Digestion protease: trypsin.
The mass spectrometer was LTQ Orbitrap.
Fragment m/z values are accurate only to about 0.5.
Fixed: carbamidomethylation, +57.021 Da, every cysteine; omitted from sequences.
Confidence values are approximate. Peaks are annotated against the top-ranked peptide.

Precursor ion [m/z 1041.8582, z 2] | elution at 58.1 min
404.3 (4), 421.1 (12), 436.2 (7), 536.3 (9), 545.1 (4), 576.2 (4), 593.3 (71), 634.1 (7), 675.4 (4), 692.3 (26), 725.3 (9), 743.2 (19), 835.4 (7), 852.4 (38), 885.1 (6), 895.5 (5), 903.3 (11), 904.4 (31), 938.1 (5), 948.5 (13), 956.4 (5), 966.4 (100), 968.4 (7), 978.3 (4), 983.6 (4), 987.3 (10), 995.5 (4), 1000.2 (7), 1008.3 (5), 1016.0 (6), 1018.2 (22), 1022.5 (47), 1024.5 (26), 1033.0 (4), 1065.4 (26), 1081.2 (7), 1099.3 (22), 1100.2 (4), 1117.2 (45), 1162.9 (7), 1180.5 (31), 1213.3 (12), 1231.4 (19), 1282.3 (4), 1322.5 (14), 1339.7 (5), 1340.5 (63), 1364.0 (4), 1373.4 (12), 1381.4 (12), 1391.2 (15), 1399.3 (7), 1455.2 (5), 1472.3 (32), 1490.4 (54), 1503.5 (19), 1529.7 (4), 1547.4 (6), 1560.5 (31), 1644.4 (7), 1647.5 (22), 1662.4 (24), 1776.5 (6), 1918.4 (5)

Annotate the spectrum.
y3 (421.1), y4 (536.3), y5 (593.3), y6 (692.3), y7 (852.4), y8 (966.4), y9 (1065.4), y10 (1180.5), y11 (1340.5), y12 (1503.5), y13 (1560.5), y14 (1647.5), y15 2+ (904.4), b3 (436.2), b6 (743.2), b7 (903.3), b8 (1018.2), b9 (1117.2), b10 (1231.4), b12 (1490.4), b13 (1547.4), b14 (1662.4), b15 (1776.5), y5-NH3 (576.2), y11-H2O (1322.5), b6-H2O (725.3), b7-H2O (885.1), b8-H2O (1000.2), b9-H2O (1099.3), b10-H2O (1213.3), b11-H2O (1373.4), b14-H2O (1644.4), b16-H2O (1918.4), precursor-H2O 2+ (1033.0), b9-H2O isotope (1100.2)

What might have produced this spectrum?
CDCSGYCDVNCVGDNCK [98%]

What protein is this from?
Spider silk-constituting element SpiCE-NMa2A2 (SpiCE-NMa2A1, A0A8X7BKB1), residues 105 to 121.

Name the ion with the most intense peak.
The ion observed at m/z 966.4 is y8. It represents the last 8 residues (NCVGDNCK), charge 1+.